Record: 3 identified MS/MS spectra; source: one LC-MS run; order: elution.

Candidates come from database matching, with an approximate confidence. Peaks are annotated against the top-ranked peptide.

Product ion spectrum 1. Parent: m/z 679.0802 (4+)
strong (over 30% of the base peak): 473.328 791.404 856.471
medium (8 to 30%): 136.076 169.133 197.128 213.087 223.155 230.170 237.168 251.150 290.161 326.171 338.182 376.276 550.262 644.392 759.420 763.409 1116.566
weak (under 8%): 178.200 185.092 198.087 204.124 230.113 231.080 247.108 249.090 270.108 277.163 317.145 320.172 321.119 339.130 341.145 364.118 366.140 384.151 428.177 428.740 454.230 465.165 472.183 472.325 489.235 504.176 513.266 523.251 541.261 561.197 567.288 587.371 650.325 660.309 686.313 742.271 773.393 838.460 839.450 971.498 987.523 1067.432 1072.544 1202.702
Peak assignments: 376.276 [y1 +K[TMT6plex]]; 473.328 [y2 +P]; 237.168 [y2^2]; 587.371 [y3 +N]; 644.392 [y4 +G]; 759.420 [y5 +D]; 856.471 [y6 +P]; 428.740 [y6^2]; 971.498 [y7 +D]; 1072.544 [y8 +T]; 251.150 [b2 +HI]; 338.182 [b3 +S]; 550.262 [b5 +PD]; 791.404 [b7 +QL]; 987.523 [b9 +PV]; 1116.566 [b10 +E]; 838.460 [y6-H2O]; 839.450 [y6-NH3]; 320.172 [b3-H2O]; 660.309 [b6-H2O]; 773.393 [b7-H2O]; 223.155 [a2]; 763.409 [a7]; 169.133 [internal PV-CO]; 185.092 [internal SP]; 197.128 [internal PV]; 213.087 [internal PD]; 231.080 [internal TM[Oxidation]-H2O]; 249.090 [internal TM[Oxidation]]; 270.108 [internal PDG]; 326.171 [internal PVE]; 341.145 [internal PDQ]; 364.118 [internal M[Oxidation]TD]; 384.151 [internal PDGN]; 428.177 [internal SPDQ]; 454.230 [internal PDQL]; 465.165 [internal TM[Oxidation]TD]; 489.235 [internal PVEY]; 136.076 [imm. Y]; 230.170 [tag ion]
Rank 1: HISPDQLPVEYGGTM[Oxidation]TDPDGNPK[TMT6plex]
Probability correct: 0.99

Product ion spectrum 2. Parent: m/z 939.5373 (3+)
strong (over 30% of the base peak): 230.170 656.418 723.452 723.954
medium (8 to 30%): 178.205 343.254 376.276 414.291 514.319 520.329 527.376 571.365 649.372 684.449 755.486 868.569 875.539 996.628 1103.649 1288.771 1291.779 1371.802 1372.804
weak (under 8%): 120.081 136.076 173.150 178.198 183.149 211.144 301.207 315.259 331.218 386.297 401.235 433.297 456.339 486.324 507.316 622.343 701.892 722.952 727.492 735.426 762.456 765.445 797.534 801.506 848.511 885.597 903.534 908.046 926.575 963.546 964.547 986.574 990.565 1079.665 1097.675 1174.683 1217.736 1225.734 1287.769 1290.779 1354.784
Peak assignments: 376.276 [y1 +K[TMT6plex]]; 507.316 [y2 +M]; 622.343 [y3 +D]; 735.426 [y4 +I]; 848.511 [y5 +L]; 401.235 [b2 +[TMT6plex]-GN]; 514.319 [b3 +L]; 765.445 [b6 +PPG]; 963.546 [b8 +PT]; 486.324 [a3]; 136.076 [imm. Y]; 230.170 [tag ion]; 964.547 [b8 13C]
Rank 1: [TMT6plex]-GNLPPGPTPLPIIGNYHLIDMK[TMT6plex] as its M+1 isotope
Probability correct: 0.90

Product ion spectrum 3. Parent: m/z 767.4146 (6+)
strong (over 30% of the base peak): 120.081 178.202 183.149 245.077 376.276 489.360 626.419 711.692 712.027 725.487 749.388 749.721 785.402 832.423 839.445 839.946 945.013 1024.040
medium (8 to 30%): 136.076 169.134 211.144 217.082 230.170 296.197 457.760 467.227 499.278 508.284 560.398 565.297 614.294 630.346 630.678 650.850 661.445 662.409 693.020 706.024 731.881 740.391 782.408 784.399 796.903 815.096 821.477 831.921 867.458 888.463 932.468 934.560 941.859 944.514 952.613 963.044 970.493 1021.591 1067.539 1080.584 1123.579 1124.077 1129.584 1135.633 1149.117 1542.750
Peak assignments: 376.276 [y1 +K[TMT6plex]]; 489.360 [y2 +L]; 626.419 [y3 +H]; 725.487 [y4 +V]; 952.613 [y6 +NI]; 839.445 [y12^2]; 944.514 [y14^2 +PL]; 941.859 [y23^3]; 662.409 [b4]; 1129.584 [b9]; 565.297 [b9^2]; 731.881 [b12^2 +GIY]; 831.921 [b14^2 +EA]; 888.463 [b15^2 +I]; 711.692 [b18^3 +YHG]; 1123.579 [b19^2 +I]; 749.388 [b19^3]; 296.197 [internal PVV]; 120.081 [imm. F]; 136.076 [imm. Y]; 230.170 [tag ion]; 712.027 [b18^3 13C]; 749.721 [b19^3 13C]; 832.423 [b14^2 13C]; 839.946 [y12^2 13C]; 945.013 [y14^2 13C]; 1124.077 [b19^2 13C]
Rank 1: [TMT6plex]-AFITHGGTN[Deamidated]GIYEAIYHGIPVVGIPLFGDQYDNIVHLK[TMT6plex] as its M+1 isotope
Probability correct: 0.90

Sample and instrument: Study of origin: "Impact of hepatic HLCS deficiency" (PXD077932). This sample is of Mus musculus origin. Digestion protease: trypsin. The mass spectrometer used was Orbitrap Fusion Lumos, with HCD as the fragmentation method.